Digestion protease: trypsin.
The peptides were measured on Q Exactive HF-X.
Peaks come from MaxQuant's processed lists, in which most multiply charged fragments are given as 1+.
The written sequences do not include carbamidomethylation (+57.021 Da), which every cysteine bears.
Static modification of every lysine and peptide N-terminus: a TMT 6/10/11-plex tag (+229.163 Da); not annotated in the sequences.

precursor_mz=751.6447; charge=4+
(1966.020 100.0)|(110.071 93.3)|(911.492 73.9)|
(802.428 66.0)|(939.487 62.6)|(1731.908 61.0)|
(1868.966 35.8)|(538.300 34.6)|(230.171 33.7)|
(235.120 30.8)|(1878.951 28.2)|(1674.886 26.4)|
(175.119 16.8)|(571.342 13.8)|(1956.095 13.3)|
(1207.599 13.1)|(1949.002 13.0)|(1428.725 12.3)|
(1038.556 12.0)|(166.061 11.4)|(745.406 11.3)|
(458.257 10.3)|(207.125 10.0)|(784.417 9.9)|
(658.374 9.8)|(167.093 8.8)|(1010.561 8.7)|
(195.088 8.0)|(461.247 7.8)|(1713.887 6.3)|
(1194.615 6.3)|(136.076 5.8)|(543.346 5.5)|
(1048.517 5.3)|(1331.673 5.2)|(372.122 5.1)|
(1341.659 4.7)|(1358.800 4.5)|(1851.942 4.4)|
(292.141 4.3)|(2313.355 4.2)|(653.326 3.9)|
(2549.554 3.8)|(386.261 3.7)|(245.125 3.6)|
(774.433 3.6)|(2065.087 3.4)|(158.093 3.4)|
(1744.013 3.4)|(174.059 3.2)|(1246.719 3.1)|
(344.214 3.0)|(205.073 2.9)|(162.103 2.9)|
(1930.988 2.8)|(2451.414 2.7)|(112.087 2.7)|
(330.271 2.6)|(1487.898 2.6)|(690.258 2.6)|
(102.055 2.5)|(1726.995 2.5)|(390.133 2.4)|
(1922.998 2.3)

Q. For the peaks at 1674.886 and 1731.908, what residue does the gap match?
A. Between the peaks lies a gap of 57.022, matching glycine (G), for which the residue mass is 57.021.

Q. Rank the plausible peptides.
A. {"NNISSGHVPHGPLTRPSEQLDYLSR": 0.99}

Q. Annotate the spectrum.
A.
* 1966.020 = y17
* 110.071 = imm H
* 911.492 = a7
* 802.428 = b6
* 939.487 = b7
* 1731.908 = y15
* 1868.966 = y16
* 538.300 = y4
* 230.171 = whole tag
* 235.120 = internal-PH
* 1674.886 = y14
* 175.119 = y1
* 571.342 = b3
* 1207.599 = y10
* 1949.002 = y17-NH3
* 1038.556 = b8
* 745.406 = b5
* 458.257 = b2
* 207.125 = internal-PH-CO
* 784.417 = b20(3+)
* 658.374 = b4
* 167.093 = internal-GH-CO
* 1010.561 = a8
* 195.088 = internal-GH
* 1713.887 = y15-H2O
* 136.076 = imm Y
* 543.346 = a3
* 1851.942 = y16-NH3
* 292.141 = internal-PHG
* 653.326 = y5
* 245.125 = y2-NH3
* 774.433 = a6
* 2065.087 = y18
* 158.093 = y1-NH3
* 344.214 = b1
* 112.087 = imm R-NH3
* 102.055 = imm E

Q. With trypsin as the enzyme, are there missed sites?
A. No, none.